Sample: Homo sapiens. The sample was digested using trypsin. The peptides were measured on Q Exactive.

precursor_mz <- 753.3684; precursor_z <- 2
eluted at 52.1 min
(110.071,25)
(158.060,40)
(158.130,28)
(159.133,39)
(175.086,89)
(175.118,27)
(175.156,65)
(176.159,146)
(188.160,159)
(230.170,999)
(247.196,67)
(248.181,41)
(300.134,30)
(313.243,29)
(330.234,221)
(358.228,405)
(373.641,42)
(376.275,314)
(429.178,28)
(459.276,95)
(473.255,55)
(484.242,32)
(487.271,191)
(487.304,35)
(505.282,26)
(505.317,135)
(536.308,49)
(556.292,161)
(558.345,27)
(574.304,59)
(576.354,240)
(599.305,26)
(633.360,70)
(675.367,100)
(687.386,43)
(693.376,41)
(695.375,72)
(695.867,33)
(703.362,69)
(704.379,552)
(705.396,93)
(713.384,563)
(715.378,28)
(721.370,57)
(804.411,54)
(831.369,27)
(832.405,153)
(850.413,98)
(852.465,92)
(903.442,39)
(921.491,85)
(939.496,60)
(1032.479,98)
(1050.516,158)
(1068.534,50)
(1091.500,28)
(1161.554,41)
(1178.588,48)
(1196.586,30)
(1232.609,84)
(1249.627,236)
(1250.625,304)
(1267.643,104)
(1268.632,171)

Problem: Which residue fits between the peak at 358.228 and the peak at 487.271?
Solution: The residue matching the gap of 129.043 is glutamate (E), residue mass 129.043.

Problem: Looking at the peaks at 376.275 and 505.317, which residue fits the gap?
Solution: Observed difference: 129.042. Matching residue: glutamate (E). Residue mass: 129.043.

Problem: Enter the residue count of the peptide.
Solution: Number of residues: 8.

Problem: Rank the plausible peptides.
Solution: (tmt)-QES(ph)FEAEK(tmt) (prob. 99%)

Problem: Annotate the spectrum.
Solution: 230.170 [whole tag] | 704.379 [precursor-H3PO4++] | 358.228 [b1] | 376.275 [y1] | 576.354 [y3] | 330.234 [a1] | 487.271 [b2] | 556.292 [b3-H3PO4] | 832.405 [b5-H3PO4] | 505.317 [y2] | 1032.479 [b7-H3PO4] | 459.276 [a2] | 705.396 [y4] | 852.465 [y5] | 921.491 [y6-H3PO4] | 703.362 [b4-H3PO4] | 687.386 [y4-H2O] | 903.442 [b6-H3PO4] | 487.304 [y2-H2O] | 558.345 [y3-H2O]

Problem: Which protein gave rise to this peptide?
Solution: Zinc finger protein 592 (ZNF592, Q92610), residues 76 to 83.

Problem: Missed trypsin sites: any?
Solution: There are none.

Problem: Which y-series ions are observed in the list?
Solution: y1, y2, y3, y4 and y5.